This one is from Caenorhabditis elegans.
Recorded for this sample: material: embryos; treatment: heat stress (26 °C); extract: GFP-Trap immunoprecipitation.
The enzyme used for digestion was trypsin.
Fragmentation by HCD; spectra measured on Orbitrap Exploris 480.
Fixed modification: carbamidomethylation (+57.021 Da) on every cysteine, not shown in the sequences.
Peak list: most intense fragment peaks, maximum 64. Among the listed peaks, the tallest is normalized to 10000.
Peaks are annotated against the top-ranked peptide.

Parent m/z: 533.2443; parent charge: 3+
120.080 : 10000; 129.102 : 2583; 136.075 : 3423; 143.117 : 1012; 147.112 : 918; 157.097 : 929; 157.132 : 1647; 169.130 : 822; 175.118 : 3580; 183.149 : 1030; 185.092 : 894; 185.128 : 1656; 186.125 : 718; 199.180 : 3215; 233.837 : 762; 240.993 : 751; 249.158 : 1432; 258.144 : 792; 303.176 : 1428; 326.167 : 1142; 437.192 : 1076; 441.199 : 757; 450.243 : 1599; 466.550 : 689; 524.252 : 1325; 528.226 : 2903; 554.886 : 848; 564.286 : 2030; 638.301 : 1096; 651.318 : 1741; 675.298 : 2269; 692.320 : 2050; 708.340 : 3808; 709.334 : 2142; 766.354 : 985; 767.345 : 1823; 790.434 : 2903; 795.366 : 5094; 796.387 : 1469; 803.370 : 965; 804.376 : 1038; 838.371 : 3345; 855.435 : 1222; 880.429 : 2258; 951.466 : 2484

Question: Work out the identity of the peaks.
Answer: 175.118 (y1); 303.176 (y2); 450.243 (y3); 564.286 (y4); 651.318 (y5); 326.167 (y5 2+); 708.340 (y6); 795.366 (y7); 185.092 (b2); 528.226 (b5); 675.298 (b6); 157.097 (a2); 441.199 (PVED internal); 120.080 (imm. F)

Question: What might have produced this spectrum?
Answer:
* SPVEDFQSGSNFQR - very strong, 99%

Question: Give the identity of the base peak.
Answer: The peak at m/z 120.080 is the ion imm. F, which here means the immonium ion of phenylalanine.

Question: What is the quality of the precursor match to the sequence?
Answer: theoretical_mz=533.2462; error=-3.6 ppm.

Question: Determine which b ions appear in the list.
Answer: b2, b5 and b6.

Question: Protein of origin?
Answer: 2-oxoglutarate dehydrogenase, mitochondrial (ogdh-1, O61199), residues 872 to 885.